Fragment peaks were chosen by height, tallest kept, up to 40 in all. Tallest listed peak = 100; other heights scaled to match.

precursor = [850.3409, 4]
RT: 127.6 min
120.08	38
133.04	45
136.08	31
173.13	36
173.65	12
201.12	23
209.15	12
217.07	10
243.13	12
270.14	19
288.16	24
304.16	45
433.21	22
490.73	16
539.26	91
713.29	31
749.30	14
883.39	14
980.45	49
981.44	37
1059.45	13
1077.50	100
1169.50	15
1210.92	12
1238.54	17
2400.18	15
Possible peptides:
  SLSYPDEEC[Carbamidomethyl]NEAC[Carbamidomethyl]LEGC[Carbamidomethyl]FC[Carbamidomethyl]PPGLYMDER (90%)
Modified residues: carbamidomethylation on C9, carbamidomethylation on C13, carbamidomethylation on C17 and carbamidomethylation on C19
Calculated mass: 3397.3342 Da
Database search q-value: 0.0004
Source protein: von Willebrand factor (VWF, P04275)
Order not shown by the fragments: S1-L2, Y4-C19, G22-L23, Y24-D26, E27-R28
Explained peaks: 120.08 [imm(F)], 133.04 [imm(C(cam))], 136.08 [imm(Y)], 173.13 [a2], 201.12 [b2], 243.13 [internal LE], 270.14 [b3-H2O], 288.16 [b3], 304.16 [y2], 433.21 [b4-H2O], 490.73 [y8²⁺], 539.26 [y9²⁺], 713.29 [y5], 883.39 [y7], 980.45 [y8], 1077.50 [y9]

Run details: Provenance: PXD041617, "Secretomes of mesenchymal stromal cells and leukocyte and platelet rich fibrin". Origin (species): Homo sapiens. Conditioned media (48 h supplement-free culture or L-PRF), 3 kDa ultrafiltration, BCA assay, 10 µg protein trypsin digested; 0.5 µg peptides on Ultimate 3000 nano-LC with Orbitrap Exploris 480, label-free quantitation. Conditions of this sample: material: L-PRF conditioned medium; extract: conditioned medium, 3 kDa ultrafiltration. Digestion protease: trypsin. Fragmentation type: HCD.